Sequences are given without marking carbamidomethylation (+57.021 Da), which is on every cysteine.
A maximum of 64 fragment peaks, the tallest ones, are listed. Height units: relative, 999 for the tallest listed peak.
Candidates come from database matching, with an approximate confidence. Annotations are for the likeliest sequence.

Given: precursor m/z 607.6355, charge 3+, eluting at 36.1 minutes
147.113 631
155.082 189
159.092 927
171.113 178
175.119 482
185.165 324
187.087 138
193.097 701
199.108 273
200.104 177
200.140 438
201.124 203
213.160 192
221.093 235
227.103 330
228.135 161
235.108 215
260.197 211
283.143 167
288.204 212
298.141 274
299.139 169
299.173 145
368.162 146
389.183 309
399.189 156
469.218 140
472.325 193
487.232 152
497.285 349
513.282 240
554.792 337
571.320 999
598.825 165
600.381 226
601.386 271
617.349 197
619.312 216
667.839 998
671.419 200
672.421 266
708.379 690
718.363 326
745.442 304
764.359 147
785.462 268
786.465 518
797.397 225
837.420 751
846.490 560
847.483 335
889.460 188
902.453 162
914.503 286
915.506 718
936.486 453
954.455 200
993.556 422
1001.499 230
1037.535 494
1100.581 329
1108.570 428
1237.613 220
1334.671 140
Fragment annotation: 175.119 is y1 +R; 571.320 is y5; 708.379 is y6 +H; 837.420 is y7 +E; 936.486 is y8 +V; 1037.535 is y9 +T; 1108.570 is y10 +A; 554.792 is y10^2; 1237.613 is y11 +E; 619.312 is y11^2; 1334.671 is y12 +P; 667.839 is y12^2; 718.363 is y13^2 +T; 200.104 is b3 +AGA; 487.232 is b5 +WT; 469.218 is b5-18; 298.141 is int PEA; 399.189 is int TPEA; 159.092 is immonium W
Call: AGAWTPEATVEHPEAVR
Certainty: 0.99
Formula: C80H121N23O26; Calculated mass: 1819.8853 Da; Mass error: -0.4 ppm; Backbone bonds with an ion: 11 of 16; Precursor neutral mass: 1819.885 Da; Residues whose order the peaks leave open: A1-A3, P13-V16

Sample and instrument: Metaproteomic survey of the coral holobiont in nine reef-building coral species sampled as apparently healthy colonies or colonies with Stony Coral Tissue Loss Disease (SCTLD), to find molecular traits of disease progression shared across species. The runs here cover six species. Coral skeleton with tissue was lysed in 5% SDS by brushing and tip sonication, then reduced (DTT), alkylated (CAA) and trypsin-digested on micro S-traps; label-free bottom-up LC-MS/MS on an Orbitrap Fusion Lumos. The proteins underwent trypsin digestion. Instrument for these spectra: Orbitrap Fusion Lumos.